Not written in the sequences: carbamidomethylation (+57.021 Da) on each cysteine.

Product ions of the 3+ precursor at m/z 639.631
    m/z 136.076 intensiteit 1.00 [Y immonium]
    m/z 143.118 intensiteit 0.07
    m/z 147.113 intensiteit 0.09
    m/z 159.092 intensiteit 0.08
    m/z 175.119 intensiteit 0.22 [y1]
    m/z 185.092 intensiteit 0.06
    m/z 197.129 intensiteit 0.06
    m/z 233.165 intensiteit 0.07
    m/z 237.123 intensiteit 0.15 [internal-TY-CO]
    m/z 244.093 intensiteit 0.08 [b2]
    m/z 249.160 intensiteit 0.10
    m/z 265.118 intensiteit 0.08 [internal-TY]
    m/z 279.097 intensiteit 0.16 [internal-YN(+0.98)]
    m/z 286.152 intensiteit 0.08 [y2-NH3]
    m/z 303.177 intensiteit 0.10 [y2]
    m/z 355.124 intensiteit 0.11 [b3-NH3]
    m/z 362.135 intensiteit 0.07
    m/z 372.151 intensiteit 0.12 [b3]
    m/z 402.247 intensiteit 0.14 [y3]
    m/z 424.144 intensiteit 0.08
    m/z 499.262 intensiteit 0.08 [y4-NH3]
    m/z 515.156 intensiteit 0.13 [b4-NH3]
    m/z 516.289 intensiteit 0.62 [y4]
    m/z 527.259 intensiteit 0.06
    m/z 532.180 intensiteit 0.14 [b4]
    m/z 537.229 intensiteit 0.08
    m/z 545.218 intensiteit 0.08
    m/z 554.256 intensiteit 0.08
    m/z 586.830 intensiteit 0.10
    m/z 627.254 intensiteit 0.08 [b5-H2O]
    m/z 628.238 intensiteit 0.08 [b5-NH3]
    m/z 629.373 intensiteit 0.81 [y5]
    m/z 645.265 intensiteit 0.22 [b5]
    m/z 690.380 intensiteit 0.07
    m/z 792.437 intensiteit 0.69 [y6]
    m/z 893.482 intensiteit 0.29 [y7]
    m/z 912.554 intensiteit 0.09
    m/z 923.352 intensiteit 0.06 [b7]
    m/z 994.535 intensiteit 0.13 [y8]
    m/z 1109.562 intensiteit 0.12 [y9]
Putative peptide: QDQCIYN(+0.98)TTYLNVQR
Conf.: very high
Theoretical neutral mass: 1915.8734 Da
Backbone bonds with an ion: 13 of 14
Organism: Homo sapiens
Neutral mass: 1915.871 Da
Order not shown by the fragments: Q1-D2

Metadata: organism=Homo sapiens. Recorded for this sample: material: lung tissue; clinical group: lung adenocarcinoma tumor; method: nanoLC-MS/MS, Q Exactive Plus, data-dependent, label-free. The proteins underwent trypsin digestion. Ions fragmented via HCD.